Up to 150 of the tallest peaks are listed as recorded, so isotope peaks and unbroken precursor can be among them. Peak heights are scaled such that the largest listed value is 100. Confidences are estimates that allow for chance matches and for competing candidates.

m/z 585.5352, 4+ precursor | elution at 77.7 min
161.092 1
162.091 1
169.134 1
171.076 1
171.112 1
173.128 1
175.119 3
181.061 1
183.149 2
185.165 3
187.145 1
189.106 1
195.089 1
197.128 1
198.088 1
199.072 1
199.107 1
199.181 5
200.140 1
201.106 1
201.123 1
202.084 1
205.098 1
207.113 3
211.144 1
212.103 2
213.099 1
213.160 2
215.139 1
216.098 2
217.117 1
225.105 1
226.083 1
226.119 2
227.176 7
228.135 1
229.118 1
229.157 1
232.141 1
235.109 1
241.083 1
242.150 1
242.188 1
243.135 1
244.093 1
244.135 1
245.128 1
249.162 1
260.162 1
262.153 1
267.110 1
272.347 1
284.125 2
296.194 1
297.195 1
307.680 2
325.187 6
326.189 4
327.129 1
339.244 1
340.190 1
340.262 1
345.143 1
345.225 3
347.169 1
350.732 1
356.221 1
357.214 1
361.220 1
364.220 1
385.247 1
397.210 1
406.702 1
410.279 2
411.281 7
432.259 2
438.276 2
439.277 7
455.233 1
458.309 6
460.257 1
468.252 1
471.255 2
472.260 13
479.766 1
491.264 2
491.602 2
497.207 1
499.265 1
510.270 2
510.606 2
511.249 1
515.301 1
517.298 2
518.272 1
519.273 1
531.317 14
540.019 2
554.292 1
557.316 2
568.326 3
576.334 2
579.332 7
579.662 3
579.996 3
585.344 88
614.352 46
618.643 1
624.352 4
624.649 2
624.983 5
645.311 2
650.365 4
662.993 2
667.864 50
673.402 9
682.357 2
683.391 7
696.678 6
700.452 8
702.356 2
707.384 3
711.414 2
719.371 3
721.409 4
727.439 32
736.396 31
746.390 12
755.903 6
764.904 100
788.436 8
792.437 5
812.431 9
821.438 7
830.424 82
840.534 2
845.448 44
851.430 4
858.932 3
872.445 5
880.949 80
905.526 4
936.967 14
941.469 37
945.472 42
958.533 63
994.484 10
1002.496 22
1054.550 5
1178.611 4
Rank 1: FSTNETMGHSADRLAAAFAVSR, 0.99
Formula: C99H155N31O33S | Matched intensity: 47% | Backbone bonds with an ion: 19 of 21 | Protein: Trifunctional enzyme subunit beta, mitochondrial (Hadhb, Q99JY0) | Position in protein: 218-239 | Neutral mass: 2338.112 Da | Specificity: one end was not made by the enzyme | Stretches of unproven order: F1-S2, A11-D12
Marked peaks:
- y1, 175.119
- y2, 262.153
- y3, 361.220
- y4, 432.259
- y5, 579.332
- y6, 650.365
- y7, 721.409
- y8, 792.437
- y9, 905.526
- y10++, 531.317
- y12++, 624.352
- y13++, 667.864
- y14++, 736.396
- y14+++, 491.264
- y15++, 764.904
- y15+++, 510.270
- y16++, 830.424
- y17++, 880.949
- y18++, 945.472
- y19++, 1002.496
- y20+++, 702.356
- b2, 235.109
- y2-NH3, 245.128
- y15-H2O++, 755.903
- y17-NH3++, 872.445
- y18-NH3++, 936.967
- a2, 207.113
- internal AV, 171.112
- internal GH, 195.089
- internal TN-H2O, 198.088
- internal TN, 216.098
- internal NE-H2O, 226.083
- internal NE, 244.093
- internal TNE-H2O, 327.129
- internal TNE, 345.143
- y14+++ 13C, 491.602
- y15+++ 13C, 510.606

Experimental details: Sampled organism(s): Mus musculus. Conditions of this sample: strain: CBB6F1; material: mandible (dentary); genotype: wild type; treatment: post-mortem at 21 °C; time: 24 h post-mortem. Digested with trypsin. Spectrometer: Q Exactive.